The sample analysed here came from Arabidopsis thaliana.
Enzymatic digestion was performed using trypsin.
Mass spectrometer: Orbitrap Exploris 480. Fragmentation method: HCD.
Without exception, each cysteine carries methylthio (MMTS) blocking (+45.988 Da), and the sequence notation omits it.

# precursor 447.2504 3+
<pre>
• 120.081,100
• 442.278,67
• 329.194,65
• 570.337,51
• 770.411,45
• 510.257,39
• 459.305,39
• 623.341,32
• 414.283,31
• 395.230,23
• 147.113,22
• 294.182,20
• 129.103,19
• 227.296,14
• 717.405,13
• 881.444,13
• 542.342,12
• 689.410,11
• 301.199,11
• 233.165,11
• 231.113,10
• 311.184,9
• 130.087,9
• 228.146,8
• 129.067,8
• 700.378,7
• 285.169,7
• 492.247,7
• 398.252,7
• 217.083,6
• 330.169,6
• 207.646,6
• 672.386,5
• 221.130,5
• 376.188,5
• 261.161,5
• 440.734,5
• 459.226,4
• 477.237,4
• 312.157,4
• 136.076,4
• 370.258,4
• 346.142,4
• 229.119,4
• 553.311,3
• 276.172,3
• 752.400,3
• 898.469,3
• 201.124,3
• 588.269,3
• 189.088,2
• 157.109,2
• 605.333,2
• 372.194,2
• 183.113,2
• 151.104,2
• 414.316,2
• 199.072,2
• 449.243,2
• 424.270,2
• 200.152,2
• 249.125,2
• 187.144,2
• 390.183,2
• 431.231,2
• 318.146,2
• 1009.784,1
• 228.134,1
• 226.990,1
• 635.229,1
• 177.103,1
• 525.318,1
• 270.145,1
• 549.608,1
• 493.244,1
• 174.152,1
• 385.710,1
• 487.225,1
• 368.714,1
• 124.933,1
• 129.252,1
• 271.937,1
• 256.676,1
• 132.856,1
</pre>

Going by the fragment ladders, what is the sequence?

Precursor at m/z 447.2504 and 3+, hence neutral mass 1338.729 Da.

Take water plus a proton (19.018) as the start and read the y series from the C-terminus:
y1 147.113: +128.095 = K
y2 294.182: +147.069 = F
y3 395.230: +101.048 = T
y4 510.257: +115.027 = D
y5 623.341: +113.084 = L/I
y6 770.411: +147.070 = F
y7 898.469: +128.058 = Q
MH+ - last y ion: 441.27 = a stretch of undetermined residues

From the N-terminus, the b series, with one proton (1.007) as its origin:
b2 228.146: +227.139 = maybe A + R, or L/I + N, or Q + V; order not shown
b3 329.194: +101.048 = T
b4 442.278: +113.084 = L/I
b5 570.337: +128.059 = Q
b6 717.405: +147.068 = F

Sequence with mass gaps: {227.139}TLQFLDTFK. L stands for leucine or isoleucine, which have the same mass.

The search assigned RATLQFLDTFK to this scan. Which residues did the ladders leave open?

227.139 Da is RA, whose residues add up to 227.138.
Peptide mass: 1338.730 Da (calculated).

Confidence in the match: very strong
Interpreted peaks: y1 (147.113), y2 (294.182), y3 (395.230), y4 (510.257), y5 (623.341), y6 (770.411), y6^2+ (385.710), y7 (898.469), b2 (228.146), b3 (329.194), b4 (442.278), b5 (570.337), b6 (717.405), y1-H2O (129.103), y1-NH3 (130.087), y2-H2O (276.172), y4-H2O (492.247), y5-H2O (605.333), y6-H2O (752.400), y7-NH3 (881.444), y7-H2O^2+ (440.734), b3-H2O (311.184), b4-H2O (424.270), b5-NH3 (553.311), b6-NH3 (700.378), a2 (200.152), a3 (301.199), a4 (414.283), a5 (542.342), a6 (689.410), int DT-CO (189.088), int DT-H2O (199.072), int LD-CO (201.124), int DT (217.083), int TF-CO (221.130), int LD (229.119), int TF-H2O (231.113), int FL-CO (233.165), int TF (249.125), int FL (261.161), int LDT-H2O (312.157), int LDT (330.169), int FLD (376.188), int FLDT (477.237), Imm-F (120.081)